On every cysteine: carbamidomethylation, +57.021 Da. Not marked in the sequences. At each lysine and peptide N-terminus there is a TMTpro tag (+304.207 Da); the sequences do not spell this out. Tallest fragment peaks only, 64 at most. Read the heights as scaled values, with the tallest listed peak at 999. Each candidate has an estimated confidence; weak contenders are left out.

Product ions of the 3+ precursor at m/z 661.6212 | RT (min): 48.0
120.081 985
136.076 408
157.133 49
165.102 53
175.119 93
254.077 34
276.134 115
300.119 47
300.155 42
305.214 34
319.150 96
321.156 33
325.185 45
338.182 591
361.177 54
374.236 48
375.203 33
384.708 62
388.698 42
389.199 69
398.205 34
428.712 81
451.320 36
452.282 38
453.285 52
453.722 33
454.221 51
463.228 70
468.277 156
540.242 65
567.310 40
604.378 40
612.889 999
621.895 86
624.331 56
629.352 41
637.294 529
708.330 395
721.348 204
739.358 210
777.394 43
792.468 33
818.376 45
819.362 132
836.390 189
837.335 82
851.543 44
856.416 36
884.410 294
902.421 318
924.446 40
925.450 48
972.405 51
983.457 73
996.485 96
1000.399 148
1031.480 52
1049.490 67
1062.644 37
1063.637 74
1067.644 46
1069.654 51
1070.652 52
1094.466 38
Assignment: YSS[Phospho]DYFQAPSDYR
How sure: 50%
Alternatives: YS[Phospho]SDYFQAPSDYR (prob. 50%)
Protein match: Galectin-3-binding protein (LGALS3BP, Q08380)
Taxon: Homo sapiens
Neutral mass: 1981.842 Da
Fragment ions, taking the likeliest candidate:
F immonium: 120.081
y2: 338.182
y5: 637.294
Y immonium: 136.076
y6: 708.330
b5-H3PO4: 902.421
b4-H3PO4: 739.358
y7: 836.390
b1: 468.277
b5: 1000.399
y7-NH3: 819.362
internal FQ: 276.134
y5++: 319.150
y1: 175.119
b4: 837.335
y8: 983.457
b6-H3PO4: 1049.490
y4: 540.242
b3-H3PO4: 624.331
a5: 972.405
internal PSD: 300.119
y7-H2O: 818.376
tag ion: 305.214
y2-NH3: 321.156

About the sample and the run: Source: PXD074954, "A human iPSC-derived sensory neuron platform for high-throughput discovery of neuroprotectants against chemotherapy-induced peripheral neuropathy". The material is from Homo sapiens. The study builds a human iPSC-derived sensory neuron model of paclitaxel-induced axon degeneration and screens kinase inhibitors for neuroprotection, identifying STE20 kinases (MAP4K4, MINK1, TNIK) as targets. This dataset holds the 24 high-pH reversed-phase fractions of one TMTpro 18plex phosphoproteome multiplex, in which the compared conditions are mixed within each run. Sample details: run type: fraction series; extract: Fe-NTA phosphopeptide enrichment; fraction: 14. The proteins had been digested by trypsin. Tandem mass spectra were obtained on Orbitrap Ascend by means of HCD fragmentation.